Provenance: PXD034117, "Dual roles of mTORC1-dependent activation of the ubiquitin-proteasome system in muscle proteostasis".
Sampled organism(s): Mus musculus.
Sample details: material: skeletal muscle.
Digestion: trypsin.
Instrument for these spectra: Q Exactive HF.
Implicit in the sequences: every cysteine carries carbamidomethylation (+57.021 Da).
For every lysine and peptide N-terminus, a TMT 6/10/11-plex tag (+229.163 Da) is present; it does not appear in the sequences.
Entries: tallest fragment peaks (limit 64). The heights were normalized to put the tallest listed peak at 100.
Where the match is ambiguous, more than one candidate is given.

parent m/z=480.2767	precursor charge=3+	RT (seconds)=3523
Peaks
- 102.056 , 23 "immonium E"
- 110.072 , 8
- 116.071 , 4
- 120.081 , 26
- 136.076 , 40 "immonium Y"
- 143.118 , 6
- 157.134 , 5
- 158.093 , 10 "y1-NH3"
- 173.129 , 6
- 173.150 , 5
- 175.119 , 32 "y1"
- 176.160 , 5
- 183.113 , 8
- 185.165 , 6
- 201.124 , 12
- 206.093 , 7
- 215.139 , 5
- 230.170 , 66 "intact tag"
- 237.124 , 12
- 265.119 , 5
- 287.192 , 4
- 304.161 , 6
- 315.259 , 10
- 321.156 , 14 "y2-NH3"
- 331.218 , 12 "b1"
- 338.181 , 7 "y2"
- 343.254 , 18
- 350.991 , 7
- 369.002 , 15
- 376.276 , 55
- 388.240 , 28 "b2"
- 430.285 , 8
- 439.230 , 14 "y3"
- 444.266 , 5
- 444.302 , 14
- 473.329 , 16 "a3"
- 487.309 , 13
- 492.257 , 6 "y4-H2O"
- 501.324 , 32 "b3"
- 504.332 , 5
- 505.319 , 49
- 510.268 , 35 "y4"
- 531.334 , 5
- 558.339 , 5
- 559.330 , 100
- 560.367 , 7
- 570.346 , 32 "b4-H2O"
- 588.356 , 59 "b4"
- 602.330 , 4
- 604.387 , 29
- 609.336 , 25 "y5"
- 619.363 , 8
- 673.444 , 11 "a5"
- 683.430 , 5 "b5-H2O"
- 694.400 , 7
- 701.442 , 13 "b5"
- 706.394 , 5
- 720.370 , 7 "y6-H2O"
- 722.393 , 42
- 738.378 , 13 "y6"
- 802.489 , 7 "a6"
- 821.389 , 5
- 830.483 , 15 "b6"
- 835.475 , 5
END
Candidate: TGLSLEVATYR
Probability: 99%
Close rivals: none
Modifications: only the fixed ones | Elemental formula: C61[13C]4H108N15[15N]O20 | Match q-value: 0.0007 | From protein: Synemin (Synm, Q70IV5)